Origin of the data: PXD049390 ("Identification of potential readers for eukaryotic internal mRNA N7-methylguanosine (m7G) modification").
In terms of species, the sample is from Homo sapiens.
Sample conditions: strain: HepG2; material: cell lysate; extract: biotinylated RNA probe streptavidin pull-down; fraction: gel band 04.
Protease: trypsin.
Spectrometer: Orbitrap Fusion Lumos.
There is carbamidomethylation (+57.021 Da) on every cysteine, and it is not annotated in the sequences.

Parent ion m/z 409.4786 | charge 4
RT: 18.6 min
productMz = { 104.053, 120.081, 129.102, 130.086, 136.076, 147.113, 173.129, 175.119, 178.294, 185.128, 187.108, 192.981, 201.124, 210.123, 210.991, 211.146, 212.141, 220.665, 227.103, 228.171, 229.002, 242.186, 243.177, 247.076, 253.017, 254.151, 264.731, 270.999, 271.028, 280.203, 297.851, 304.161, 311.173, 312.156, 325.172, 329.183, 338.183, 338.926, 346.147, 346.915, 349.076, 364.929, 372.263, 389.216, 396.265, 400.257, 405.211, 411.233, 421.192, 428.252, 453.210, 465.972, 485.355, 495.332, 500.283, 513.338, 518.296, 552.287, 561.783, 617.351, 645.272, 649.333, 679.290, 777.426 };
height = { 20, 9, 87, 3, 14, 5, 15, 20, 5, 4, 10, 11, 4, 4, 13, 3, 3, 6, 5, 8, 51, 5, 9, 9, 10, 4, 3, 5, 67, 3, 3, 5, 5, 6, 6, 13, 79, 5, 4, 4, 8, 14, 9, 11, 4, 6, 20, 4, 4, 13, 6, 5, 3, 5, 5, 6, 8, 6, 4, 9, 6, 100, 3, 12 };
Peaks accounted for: 175.119 y1 +R | 338.183 y2 +Y | 453.210 y3 +D | 552.287 y4 +V | 649.333 y5 +P | 325.172 y5^2 | 777.426 y6 +K | 389.216 y6^2 | 561.783 y9^2 +MDV | 242.186 b2 +IK | 513.338 b5 +ATV | 396.265 b4-H2O | 495.332 b5-H2O | 312.156 internal-PVD | 400.257 internal-KATV | 104.053 imm. M | 136.076 imm. Y
Possible sequences:
1) IKATVMDVKPVDYR - very strong, 99%
Modifications: none; Elemental formula: C73H123N19O21S; Theoretical neutral mass: 1633.8862 Da; Bonds covered: 8 of 13; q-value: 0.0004; Protein match: Replication protein A 70 kDa DNA-binding subunit (RPA1, P27694); Residues: 587-600; Protein's organism: Homo sapiens; Precursor neutral mass: 1633.885 Da; Order not fixed by the main ion series: I1-K2, A3-V5, M6-V8